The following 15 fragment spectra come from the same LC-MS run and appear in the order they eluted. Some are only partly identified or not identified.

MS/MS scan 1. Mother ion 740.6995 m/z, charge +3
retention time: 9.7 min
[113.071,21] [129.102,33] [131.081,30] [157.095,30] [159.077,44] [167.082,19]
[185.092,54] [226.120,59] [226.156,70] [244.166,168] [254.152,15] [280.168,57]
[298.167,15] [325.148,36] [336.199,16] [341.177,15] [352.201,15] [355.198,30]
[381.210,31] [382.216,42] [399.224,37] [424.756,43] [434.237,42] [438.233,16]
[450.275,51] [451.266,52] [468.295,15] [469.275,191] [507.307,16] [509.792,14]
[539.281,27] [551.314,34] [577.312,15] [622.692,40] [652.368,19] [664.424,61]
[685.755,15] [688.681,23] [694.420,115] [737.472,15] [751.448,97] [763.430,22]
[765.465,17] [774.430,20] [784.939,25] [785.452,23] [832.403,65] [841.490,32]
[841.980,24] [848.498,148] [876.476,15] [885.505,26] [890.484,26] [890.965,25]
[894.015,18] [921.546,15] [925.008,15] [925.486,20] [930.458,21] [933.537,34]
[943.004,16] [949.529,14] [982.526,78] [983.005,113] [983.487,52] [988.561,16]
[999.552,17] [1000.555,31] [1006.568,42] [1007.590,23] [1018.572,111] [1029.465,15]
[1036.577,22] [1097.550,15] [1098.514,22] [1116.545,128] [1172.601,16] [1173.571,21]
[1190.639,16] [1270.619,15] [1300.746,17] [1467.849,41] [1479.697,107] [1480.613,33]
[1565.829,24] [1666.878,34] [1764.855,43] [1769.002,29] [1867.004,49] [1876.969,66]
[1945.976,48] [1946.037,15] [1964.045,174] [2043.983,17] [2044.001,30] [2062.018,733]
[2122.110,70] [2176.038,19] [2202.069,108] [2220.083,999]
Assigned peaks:
244.166	y_2 +PK
469.275	y_4 +PQ
694.420	y_6 +PK
1116.545	y_10
832.403	y_14(2+)
1764.855	y_15 +T
2062.018	y_18 +PSL
159.077	b_2 +GT
129.102	y_1-18
226.156	y_2-18
355.198	y_3-17
451.266	y_4-18
1018.572	y_10-98
509.792	y_10-98(2+)
1565.829	y_14-98
1666.878	y_15-98
890.484	y_16-98(2+)
930.458	y_16-18(2+)
1867.004	y_17-98
1964.045	y_18-98
2044.001	y_18-18
982.526	y_18-98(2+)
325.148	b_4-18
438.233	b_5-18
539.281	b_6-18
1006.568	b_10-98
131.081	a_2
2220.083	parent
399.224	int. TPSL
468.295	int. LTPR
What it could be:
1. GTPSLTPRLT[+79.9663]PTGS[+79.9663]PKPQPK [75%]
2. GTPSLTPRLT[+79.9663]PT[+79.9663]GSPKPQPK [10%]
The doubt is over which residue is modified.

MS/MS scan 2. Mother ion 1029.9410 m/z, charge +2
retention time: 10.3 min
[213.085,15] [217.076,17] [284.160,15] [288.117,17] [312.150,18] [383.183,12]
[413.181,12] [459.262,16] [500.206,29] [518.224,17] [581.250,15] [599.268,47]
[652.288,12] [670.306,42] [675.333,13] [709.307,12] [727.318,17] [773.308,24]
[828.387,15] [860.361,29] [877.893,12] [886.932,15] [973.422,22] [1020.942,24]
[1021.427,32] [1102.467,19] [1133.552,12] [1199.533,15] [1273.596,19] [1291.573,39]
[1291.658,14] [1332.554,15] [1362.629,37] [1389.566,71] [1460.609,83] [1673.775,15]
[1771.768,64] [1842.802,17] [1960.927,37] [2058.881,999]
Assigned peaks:
413.181	y_3 +S[+79.9663]VK
773.308	y_7
973.422	y_9 +LS
1102.467	y_10 +E
1332.554	y_12 +TE
1389.566	y_13 +G
1460.609	y_14 +A
1771.768	y_17 +PDV
1842.802	y_18 +A
288.117	b_3 +SEA
500.206	b_5 +PD
599.268	b_6 +V
670.306	b_7 +A
727.318	b_8 +G
1199.533	b_12
459.262	y_5-98
675.333	y_7-98
1362.629	y_14-98
1673.775	y_17-98
581.250	b_6-18
652.288	b_7-18
709.307	b_8-18
1020.942	parent-18(2+)
1021.427	parent-17(2+)
2058.881	parent
What it could be:
1. SEAPDVAGTEELSSESGS[+79.9663]VK [85%]
2. SEAPDVAGTEELSSES[+79.9663]GSVK [10%]
The doubt is over which residue is modified.

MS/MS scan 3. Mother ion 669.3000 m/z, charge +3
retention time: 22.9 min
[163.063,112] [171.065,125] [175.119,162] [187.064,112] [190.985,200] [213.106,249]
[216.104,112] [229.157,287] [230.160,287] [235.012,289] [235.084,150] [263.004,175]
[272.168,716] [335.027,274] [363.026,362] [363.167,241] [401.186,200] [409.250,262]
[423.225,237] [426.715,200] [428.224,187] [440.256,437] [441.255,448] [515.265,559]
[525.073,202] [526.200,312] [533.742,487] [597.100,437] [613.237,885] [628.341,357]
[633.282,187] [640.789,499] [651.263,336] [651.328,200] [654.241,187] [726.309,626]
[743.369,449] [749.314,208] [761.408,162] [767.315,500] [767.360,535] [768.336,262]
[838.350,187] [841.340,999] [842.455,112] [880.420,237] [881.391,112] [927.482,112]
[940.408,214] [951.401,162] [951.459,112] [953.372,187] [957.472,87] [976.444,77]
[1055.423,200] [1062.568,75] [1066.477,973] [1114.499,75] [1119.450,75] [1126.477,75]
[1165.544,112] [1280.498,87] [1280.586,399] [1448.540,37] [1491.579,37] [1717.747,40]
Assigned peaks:
175.119	y_1 +R
272.168	y_2 +P
526.200	y_4 +SS[+79.9663]
613.237	y_5 +S
726.309	y_6 +L
841.340	y_7 +D
940.408	y_8 +V
1055.423	y_9 +D
1126.477	y_10 +A
880.420	b_8
951.459	b_9 +A
1066.477	b_10 +D
533.742	b_10(2+)
1165.544	b_11 +V
1280.586	b_12 +D
640.789	b_12(2+)
428.224	y_4-98
515.265	y_5-98
628.341	y_6-98
743.369	y_7-98
957.472	y_9-98
749.314	b_7-18
What it could be:
1. IGDHSQELADVDLSSS[+79.9663]PR [90%]
2. IGDHSQELADVDLSS[+79.9663]SPR [5%]
The doubt is over which residue is modified.

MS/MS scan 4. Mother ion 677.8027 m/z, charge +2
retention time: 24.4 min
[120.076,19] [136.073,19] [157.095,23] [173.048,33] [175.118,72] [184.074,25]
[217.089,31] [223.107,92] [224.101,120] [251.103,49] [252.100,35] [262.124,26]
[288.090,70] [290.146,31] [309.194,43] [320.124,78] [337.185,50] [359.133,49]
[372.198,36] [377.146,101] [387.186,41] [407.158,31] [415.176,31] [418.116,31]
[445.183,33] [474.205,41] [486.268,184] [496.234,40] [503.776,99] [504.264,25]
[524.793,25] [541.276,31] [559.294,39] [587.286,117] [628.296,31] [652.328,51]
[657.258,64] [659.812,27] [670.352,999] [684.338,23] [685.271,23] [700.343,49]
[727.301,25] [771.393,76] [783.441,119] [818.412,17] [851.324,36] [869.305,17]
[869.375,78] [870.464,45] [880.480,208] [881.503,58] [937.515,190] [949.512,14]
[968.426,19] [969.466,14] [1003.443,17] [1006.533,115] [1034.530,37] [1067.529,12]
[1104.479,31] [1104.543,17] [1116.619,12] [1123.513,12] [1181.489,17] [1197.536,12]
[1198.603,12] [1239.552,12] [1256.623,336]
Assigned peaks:
175.118	y_1 +R
290.146	y_2 +D
486.268	y_4 +PV
670.352	y_6 +PS
783.441	y_7 +L
880.480	y_8 +P
937.515	y_9 +G
251.103	b_2 +SY
685.271	b_6
1006.533	y_10-98
503.776	y_10-98(2+)
320.124	b_3-98
377.146	b_4-98
474.205	b_5-98
587.286	b_6-98
684.338	b_7-98
851.324	b_8-18
223.107	a_2
136.073	imm. Y
What it could be:
1. SYS[+79.9663]GPLPSPVDR [99%]

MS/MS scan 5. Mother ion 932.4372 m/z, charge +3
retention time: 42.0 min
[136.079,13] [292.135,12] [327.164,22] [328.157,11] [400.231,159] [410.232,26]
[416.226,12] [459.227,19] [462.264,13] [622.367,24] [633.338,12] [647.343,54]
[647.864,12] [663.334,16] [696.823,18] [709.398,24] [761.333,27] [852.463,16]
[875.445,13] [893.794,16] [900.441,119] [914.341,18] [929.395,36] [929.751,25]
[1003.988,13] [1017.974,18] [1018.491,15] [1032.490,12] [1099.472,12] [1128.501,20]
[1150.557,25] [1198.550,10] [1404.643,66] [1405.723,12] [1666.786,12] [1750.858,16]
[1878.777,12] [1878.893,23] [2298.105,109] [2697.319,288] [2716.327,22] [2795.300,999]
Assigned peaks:
400.231	y_4
761.333	y_7 +PPS[+79.9663]
459.227	y_8(2+) +R
1404.643	b_12
1666.786	b_14 +VY
1878.893	b_16 +PD
1017.974	b_17(2+) +R
1198.550	b_20(2+) +PPS[+79.9663]
410.232	y_8-98(2+)
647.343	y_12-98(2+)
1750.858	y_17-98
2298.105	b_20-98
2795.300	parent
What it could be:
1. LYQAEWRPASSDVYPDRPPS[+79.9663]PGAR [90%]

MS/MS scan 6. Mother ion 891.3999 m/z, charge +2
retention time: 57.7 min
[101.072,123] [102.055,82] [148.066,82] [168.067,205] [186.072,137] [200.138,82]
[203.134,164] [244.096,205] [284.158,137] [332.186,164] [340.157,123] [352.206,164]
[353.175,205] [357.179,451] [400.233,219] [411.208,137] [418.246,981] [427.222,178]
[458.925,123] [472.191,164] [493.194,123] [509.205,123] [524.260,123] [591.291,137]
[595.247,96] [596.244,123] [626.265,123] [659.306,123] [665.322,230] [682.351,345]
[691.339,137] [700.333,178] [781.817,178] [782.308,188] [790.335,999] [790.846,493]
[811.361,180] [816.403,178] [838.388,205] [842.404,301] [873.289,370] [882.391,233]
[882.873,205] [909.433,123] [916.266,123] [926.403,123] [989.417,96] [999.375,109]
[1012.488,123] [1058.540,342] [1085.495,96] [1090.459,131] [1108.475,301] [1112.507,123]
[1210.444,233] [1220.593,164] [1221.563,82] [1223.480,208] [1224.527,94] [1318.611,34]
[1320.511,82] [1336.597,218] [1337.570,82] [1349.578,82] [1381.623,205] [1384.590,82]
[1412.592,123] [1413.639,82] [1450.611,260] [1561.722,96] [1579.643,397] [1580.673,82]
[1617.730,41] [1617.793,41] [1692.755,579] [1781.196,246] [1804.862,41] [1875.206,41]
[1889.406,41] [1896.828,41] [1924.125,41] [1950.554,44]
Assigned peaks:
332.186	y_3 +ELA
1412.592	y_14
427.222	b_4
682.351	b_7 +PGT
1108.475	b_11
1223.480	b_12 +D
1336.597	b_13 +L
1450.611	b_14 +N
1579.643	b_15 +E
1692.755	b_16 +L
1337.570	y_13-18
665.322	b_7-17
909.433	b_10-98
989.417	b_10-18
1090.459	b_11-18
101.072	a_1
842.404	parent-98(2+)
882.391	parent-18(2+)
882.873	parent-17(2+)
357.179	int. LNE
102.055	imm. E
What it could be:
1. QLQGPGTS[+79.9663]SATDLNELA [60%]
2. QLQGPGTSS[+79.9663]ATDLNELA [35%]
The doubt is over which residue is modified.

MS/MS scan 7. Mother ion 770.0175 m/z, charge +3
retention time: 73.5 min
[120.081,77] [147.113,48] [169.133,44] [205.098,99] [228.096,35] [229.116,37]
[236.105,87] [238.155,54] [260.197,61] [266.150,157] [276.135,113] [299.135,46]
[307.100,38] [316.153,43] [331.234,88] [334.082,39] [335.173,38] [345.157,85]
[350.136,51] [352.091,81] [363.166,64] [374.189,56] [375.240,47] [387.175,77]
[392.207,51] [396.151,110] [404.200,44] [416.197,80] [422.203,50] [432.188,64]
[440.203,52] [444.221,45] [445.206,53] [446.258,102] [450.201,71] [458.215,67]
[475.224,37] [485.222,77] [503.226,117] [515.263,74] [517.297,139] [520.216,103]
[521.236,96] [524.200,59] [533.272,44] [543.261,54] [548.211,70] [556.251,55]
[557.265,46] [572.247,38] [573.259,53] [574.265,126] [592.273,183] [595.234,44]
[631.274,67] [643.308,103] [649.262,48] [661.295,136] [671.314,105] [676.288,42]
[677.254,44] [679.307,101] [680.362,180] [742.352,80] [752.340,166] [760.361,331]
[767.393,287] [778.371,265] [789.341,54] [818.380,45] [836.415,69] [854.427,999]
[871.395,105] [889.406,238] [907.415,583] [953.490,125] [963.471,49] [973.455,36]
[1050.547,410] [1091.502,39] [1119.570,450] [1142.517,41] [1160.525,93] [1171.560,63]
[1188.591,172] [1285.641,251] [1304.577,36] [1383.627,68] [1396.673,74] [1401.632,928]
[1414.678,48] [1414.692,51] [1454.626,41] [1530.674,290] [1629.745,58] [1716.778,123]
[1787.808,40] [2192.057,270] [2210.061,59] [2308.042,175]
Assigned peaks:
147.113	y_1 +K
260.197	y_2 +L
331.234	y_3 +A
446.258	y_4 +D
517.297	y_5 +A
680.362	y_6 +Y
767.393	y_7 +S
854.427	y_8 +S
953.490	y_9 +V
1050.547	y_10 +P
1304.577	y_12 +SS[+79.9663]
1401.632	y_13 +P
1530.674	y_14 +E
1629.745	y_15 +V
1716.778	y_16 +S
1787.808	y_17 +A
205.098	b_2 +FG
276.135	b_3 +A
363.166	b_4 +S
450.201	b_5 +S
521.236	b_6 +A
592.273	b_7 +A
679.307	b_8 +S
778.371	b_9 +V
907.415	b_10 +E
1091.502	b_12 +PS
1454.626	b_15 +S[+79.9663]PV
836.415	y_8-18
1119.570	y_11-98
1383.627	y_13-18
345.157	b_4-18
432.188	b_5-18
503.226	b_6-18
574.265	b_7-18
661.295	b_8-18
760.361	b_9-18
889.406	b_10-18
1160.525	b_13-98
335.173	a_4
422.203	a_5
2308.042	parent
229.116	int. VE
316.153	int. SVE
334.082	int. PSS[+79.9663]-18
350.136	int. YAD
352.091	int. PSS[+79.9663]
548.211	int. PSS[+79.9663]PV
120.081	imm. F
What it could be:
1. FGASSAASVEPSS[+79.9663]PVSSYADALK [98%]

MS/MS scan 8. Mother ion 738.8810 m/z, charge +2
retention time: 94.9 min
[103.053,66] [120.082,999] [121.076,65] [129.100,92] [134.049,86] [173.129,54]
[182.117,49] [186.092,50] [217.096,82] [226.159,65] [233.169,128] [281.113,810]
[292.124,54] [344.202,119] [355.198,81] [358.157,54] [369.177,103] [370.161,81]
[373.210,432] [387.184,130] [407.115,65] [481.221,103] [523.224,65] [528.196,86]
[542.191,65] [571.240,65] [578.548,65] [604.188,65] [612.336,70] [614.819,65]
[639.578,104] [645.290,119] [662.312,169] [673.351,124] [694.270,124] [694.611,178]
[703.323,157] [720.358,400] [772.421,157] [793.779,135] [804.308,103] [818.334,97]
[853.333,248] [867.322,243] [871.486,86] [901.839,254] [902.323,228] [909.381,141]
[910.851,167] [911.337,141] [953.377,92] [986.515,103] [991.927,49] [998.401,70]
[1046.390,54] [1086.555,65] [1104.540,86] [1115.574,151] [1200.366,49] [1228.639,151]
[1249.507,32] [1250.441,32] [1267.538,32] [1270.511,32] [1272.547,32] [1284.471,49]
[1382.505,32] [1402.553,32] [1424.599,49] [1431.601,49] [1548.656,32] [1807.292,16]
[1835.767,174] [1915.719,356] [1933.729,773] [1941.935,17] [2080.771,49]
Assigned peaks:
373.210	y_3 +PEK
673.351	y_6 +NSV
772.421	y_7 +V
871.486	y_8 +V
986.515	y_9 +D
1228.639	y_11 +LE
614.819	y_11(2+)
1104.540	b_10
129.100	y_1-18
355.198	y_3-18
344.202	b_3-18
1086.555	b_10-18
120.082	imm. F
What it could be:
1. FTLEDVVNSVPEK [99%]

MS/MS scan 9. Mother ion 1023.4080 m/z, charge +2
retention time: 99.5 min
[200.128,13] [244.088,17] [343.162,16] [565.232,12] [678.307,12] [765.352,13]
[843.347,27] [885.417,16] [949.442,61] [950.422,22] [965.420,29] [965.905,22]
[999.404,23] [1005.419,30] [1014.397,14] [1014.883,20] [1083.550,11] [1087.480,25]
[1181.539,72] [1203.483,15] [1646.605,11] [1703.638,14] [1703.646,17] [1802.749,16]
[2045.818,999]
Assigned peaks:
565.232	y_4
765.352	y_6 +SL
949.442	y_8 +PS
1203.483	y_10 +SS[+79.9663]
1646.605	y_14
1703.646	y_15 +G
1802.749	y_16 +V
244.088	b_2 +NE
343.162	b_3 +V
843.347	b_8
999.404	b_10-98
1014.397	parent-18(2+)
1014.883	parent-17(2+)
2045.818	parent
What it could be:
1. NEVGGEQESS[+79.9663]PSSLM[+15.9949]NER [70%]
2. NEVGGEQES[+79.9663]SPSSLM[+15.9949]NER [20%]
The doubt is over which residue is modified.

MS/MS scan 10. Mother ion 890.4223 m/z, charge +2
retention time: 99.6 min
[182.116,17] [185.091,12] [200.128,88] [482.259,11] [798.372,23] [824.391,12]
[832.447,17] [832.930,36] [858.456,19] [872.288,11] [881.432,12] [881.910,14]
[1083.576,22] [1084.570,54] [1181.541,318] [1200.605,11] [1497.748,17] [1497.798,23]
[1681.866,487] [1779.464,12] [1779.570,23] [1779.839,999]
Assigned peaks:
798.372	y_14(2+)
185.091	b_2 +SP
482.259	b_5 +PSI
858.456	y_8-98
1200.605	y_11-98
1497.798	y_14-98
881.432	parent-18(2+)
881.910	parent-17(2+)
1779.839	parent
What it could be:
1. SPPSIVNESSGQVS[+79.9663]RR [25%]
2. SPPSIVNESS[+79.9663]GQVSRR [15%]
3. SPPSIVNES[+79.9663]SGQVSRR [15%]
4. another sequence or form [45%]
The doubt is over which residue is modified.

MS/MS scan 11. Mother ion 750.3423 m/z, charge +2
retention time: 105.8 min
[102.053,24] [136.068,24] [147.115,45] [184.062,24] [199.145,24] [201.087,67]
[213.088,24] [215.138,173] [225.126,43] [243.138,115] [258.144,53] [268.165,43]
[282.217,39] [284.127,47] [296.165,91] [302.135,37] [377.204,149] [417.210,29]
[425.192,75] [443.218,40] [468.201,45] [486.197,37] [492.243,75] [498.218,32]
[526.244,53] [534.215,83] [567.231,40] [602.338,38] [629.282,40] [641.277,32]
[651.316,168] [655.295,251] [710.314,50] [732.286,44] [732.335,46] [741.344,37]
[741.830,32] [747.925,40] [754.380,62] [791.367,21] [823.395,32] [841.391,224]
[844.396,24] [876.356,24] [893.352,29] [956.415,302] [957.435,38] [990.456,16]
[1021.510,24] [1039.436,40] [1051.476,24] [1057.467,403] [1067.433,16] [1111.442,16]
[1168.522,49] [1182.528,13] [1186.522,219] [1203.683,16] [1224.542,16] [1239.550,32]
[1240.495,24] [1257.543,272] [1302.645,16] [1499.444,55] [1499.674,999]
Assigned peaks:
147.115	y_1 +K
377.204	y_3 +TE
655.295	y_5 +YD
841.391	y_7 +SV
956.415	y_8 +D
1057.467	y_9 +T
1186.522	y_10 +E
1257.543	y_11 +A
629.282	y_11(2+)
243.138	b_2 +EL
443.218	b_4 +AE
1224.542	b_11
258.144	y_2-18
823.395	y_7-18
1168.522	y_10-18
1239.550	y_11-18
225.126	b_2-18
296.165	b_3-18
526.244	b_5-18
641.277	b_6-18
990.456	b_9-18
102.053	a_1
215.138	a_2
741.344	parent-18(2+)
741.830	parent-17(2+)
1499.674	parent
201.087	int. AE
284.127	int. AET-18
302.135	int. AET
What it could be:
1. ELAETDSVYDTEK [99%]

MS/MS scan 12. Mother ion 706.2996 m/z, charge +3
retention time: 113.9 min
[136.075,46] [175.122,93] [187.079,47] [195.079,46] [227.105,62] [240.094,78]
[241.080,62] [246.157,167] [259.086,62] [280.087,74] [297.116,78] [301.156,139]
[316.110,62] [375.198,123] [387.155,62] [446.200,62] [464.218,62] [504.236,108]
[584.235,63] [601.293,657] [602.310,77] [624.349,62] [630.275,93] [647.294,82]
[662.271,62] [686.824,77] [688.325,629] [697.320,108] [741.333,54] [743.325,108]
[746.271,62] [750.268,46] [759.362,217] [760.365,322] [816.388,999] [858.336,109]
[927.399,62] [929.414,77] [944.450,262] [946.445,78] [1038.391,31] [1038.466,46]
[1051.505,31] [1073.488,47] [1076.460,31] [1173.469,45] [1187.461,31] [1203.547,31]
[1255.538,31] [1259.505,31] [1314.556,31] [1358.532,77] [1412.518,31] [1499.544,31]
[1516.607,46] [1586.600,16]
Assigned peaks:
175.122	y_1 +R
246.157	y_2 +A
375.198	y_3 +E
504.236	y_4 +E
601.293	y_5 +P
301.156	y_5(2+)
688.325	y_6 +S
759.362	y_7 +A
816.388	y_8 +G
944.450	y_9 +Q
1073.488	y_10 +E
630.275	y_12(2+) +GE
686.824	y_13(2+) +L
464.218	b_4
858.336	b_7 +S[+79.9663]NL
1173.469	b_10 +GEE
1358.532	b_12 +QG
1516.607	b_14 +AS
927.399	y_9-17
446.200	b_4-18
760.365	b_7-98
946.445	b_9-98
1203.547	b_11-98
1412.518	b_13-17
1499.544	b_14-17
227.105	int. PE
387.155	int. EEQ
136.075	imm. Y
What it could be:
1. VYSNS[+79.9663]NLGEEQGASPEEAR [65%]
2. VYS[+79.9663]NSNLGEEQGASPEEAR [35%]
The doubt is over which residue is modified.

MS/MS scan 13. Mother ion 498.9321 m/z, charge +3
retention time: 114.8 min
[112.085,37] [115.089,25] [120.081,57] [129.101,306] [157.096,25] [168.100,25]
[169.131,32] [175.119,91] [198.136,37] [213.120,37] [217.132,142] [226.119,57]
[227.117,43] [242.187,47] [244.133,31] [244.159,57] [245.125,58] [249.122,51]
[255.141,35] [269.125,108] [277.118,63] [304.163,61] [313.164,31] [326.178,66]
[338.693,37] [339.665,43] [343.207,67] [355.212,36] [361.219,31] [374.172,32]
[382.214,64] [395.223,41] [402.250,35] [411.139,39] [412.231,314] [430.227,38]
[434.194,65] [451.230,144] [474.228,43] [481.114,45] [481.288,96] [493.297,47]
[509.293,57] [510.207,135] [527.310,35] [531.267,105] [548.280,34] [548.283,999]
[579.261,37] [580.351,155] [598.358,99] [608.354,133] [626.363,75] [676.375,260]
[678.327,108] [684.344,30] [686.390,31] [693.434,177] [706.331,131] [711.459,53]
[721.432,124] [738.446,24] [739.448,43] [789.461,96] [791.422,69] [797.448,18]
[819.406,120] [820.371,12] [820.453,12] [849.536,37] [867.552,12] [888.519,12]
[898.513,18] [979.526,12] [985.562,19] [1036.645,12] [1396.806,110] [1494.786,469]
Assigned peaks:
175.119	y_1 +R
304.163	y_2 +E
451.230	y_3 +F
226.119	y_3(2+)
548.283	y_4 +P
676.375	y_5 +K
338.693	y_5(2+)
789.461	y_6 +I
888.519	y_7 +V
493.297	y_8(2+) +P
343.207	b_3 +VSR
510.207	b_4 +S[+79.9663]
706.331	b_6 +PV
819.406	b_7 +I
326.178	b_3-17
412.231	b_4-98
255.141	b_5-98(2+)
608.354	b_6-98
721.432	b_7-98
361.219	b_7-98(2+)
849.536	b_8-98
791.422	a_7
1494.786	parent
242.187	int. IK
249.122	int. FE-28
277.118	int. FE
374.172	int. PFE
411.139	int. SRS[+79.9663]
120.081	imm. F
What it could be:
1. VSRS[+79.9663]PVIKPFER [95%]

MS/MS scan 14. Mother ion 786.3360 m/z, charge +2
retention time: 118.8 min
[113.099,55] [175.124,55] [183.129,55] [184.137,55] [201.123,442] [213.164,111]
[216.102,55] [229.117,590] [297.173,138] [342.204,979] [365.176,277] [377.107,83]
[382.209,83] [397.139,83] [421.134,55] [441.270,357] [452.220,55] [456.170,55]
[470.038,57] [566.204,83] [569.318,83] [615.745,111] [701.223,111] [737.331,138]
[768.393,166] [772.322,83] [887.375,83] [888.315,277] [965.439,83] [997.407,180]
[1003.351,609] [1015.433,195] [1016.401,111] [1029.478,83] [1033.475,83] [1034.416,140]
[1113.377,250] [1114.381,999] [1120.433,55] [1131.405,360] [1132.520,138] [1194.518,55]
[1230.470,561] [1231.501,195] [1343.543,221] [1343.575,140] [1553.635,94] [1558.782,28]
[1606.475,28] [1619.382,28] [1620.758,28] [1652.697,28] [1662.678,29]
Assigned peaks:
888.315	y_7
1003.351	y_8 +D
1131.405	y_9 +Q
566.204	y_9(2+)
1230.470	y_10 +V
615.745	y_10(2+)
1343.543	y_11 +L
229.117	b_2 +DI
342.204	b_3 +L
441.270	b_4 +V
569.318	b_5 +Q
1113.377	y_9-18
1114.381	y_9-17
768.393	b_7-17
201.123	a_2
What it could be:
1. DILVQDTEC[+57.0215]SS[+79.9663]PK [75%]
2. DILVQDTEC[+57.0215]S[+79.9663]SPK [15%]
The doubt is over which residue is modified.

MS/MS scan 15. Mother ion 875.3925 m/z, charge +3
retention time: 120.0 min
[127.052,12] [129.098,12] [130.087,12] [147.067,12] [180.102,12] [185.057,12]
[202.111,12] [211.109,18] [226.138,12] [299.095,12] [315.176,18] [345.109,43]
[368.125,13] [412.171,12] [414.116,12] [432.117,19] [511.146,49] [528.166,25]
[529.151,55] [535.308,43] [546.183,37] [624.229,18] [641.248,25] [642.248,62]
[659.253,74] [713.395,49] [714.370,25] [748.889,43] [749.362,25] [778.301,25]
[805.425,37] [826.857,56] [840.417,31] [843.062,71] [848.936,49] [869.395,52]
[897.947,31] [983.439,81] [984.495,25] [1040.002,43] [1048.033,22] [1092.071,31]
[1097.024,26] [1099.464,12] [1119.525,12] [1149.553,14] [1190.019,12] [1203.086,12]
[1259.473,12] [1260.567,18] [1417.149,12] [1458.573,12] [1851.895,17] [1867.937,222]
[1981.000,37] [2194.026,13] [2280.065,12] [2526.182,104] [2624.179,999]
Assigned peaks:
713.395	y_6
535.308	y_9(2+) +LSR
714.370	y_12(2+) +NED
983.439	y_17(2+)
1040.002	y_18(2+) +L
1097.024	y_19(2+) +N
2280.065	y_20 +S
345.109	b_4
546.183	b_6 +SN
659.253	b_7 +L
130.087	y_1-17
748.889	y_13-98(2+)
805.425	y_14-98(2+)
848.936	y_15-98(2+)
1867.937	y_17-98
1981.000	y_18-98
1048.033	y_19-98(2+)
528.166	b_6-18
529.151	b_6-17
641.248	b_7-18
642.248	b_7-17
1099.464	b_12-98
869.395	parent-18(3+)
2624.179	parent
368.125	int. SLS[+79.9663]
What it could be:
1. DGGDSNLGNSLS[+79.9663]NEDLSRPSERPK [90%]

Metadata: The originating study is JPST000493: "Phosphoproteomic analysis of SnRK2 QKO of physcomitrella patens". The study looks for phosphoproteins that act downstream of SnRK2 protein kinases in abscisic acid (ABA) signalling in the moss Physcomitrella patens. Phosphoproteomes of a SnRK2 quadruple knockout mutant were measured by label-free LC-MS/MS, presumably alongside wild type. Phosphopeptide analysis by LC-MS/MS on a TripleTOF 5600; identification with Mascot and label-free quantification with Skyline. Conditions of this sample: organism: Physcomitrella patens. The digestion used trypsin. Instrument = TripleTOF 5600.